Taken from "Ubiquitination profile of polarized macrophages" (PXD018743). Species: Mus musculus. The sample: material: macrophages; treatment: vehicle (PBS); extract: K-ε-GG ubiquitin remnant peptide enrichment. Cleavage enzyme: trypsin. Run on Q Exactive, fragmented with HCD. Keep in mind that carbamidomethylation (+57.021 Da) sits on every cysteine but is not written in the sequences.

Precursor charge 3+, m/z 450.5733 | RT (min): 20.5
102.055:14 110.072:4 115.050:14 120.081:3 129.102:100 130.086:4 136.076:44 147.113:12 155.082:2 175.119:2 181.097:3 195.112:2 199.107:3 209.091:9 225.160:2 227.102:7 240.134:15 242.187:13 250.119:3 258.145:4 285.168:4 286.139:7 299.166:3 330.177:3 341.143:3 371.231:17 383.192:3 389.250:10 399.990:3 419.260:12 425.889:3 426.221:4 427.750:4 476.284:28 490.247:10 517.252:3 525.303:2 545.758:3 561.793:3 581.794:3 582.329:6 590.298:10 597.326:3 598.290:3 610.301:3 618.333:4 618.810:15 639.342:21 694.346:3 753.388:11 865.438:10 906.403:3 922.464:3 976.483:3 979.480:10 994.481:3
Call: IKEPENYSK[GG]K - 0.99
Mods: a diglycine remnant of ubiquitin on K9
Calculated mass: 1348.6987 Da
Error: -0.5 ppm
Bonds covered: 8 of 9
From protein: DNA-dependent metalloprotease SPRTN (Sprtn, G3X912)
Position in protein: 213-222
Taxon: Mus musculus
Order not fixed by the main ion series: P4-E5
Fragment assignments:
102.055 → immonium E
129.102 → y1-H2O
130.086 → y1-NH3
136.076 → immonium Y
147.113 → y1
199.107 → internal EP-CO
209.091 → internal EP-H2O
225.160 → b2-NH3
227.102 → internal EP
240.134 → internal KE-H2O
242.187 → b2
258.145 → internal KE
299.166 → b5++
330.177 → internal SK[GG]
341.143 → internal PEN
371.231 → b3
389.250 → y2
476.284 → y3
490.247 → y7++
545.758 → y8-H2O++
597.326 → b5
610.301 → y9-NH3++
618.810 → y9++
639.342 → y4
694.346 → b6-NH3
753.388 → y5
979.480 → y7